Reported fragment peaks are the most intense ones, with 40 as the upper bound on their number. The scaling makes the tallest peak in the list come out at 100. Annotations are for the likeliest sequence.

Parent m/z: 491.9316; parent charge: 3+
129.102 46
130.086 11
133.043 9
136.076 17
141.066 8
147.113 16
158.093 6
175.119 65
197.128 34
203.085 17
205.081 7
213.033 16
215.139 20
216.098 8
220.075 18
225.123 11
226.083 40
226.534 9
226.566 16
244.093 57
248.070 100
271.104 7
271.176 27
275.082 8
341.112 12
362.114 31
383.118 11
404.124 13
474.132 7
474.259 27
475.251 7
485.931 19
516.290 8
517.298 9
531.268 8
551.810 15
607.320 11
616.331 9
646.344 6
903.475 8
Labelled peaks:
* 147.11 = y1
* 517.30 = y4
* 646.34 = y5
* 903.48 = y7
* 516.29 = y8(2+)
* 551.81 = y9(2+)
* 616.33 = y10(2+)
* 129.10 = y1-H2O
* 130.09 = y1-NH3
* 607.32 = y10-H2O(2+)
* 225.12 = b2-H2O
* 215.14 = a2
* 485.93 = precursor-H2O(3+)
ID: ELEAKEKEIQEK
Estimated probability: 99%
Competing matches: none
Modifications: none; Calculated monoisotopic mass: 1472.7722 Da; Precursor error: +0.5 ppm; Species: Fervidobacterium pennivorans; Neutral mass: 1472.773 Da; Residues the ladder does not order: E1-L2, E6-K7, I9-E11

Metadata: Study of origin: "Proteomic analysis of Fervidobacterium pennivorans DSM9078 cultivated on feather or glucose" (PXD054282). Organism(s): Fervidobacterium pennivorans DSM 9078. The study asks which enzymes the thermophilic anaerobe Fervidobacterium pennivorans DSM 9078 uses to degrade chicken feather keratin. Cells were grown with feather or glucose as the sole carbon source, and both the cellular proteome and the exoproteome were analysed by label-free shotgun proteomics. Sample conditions: strain: DSM 9078; genome: CP003260. Proteolysis was carried out with trypsin. These spectra were measured on Orbitrap Exploris 480.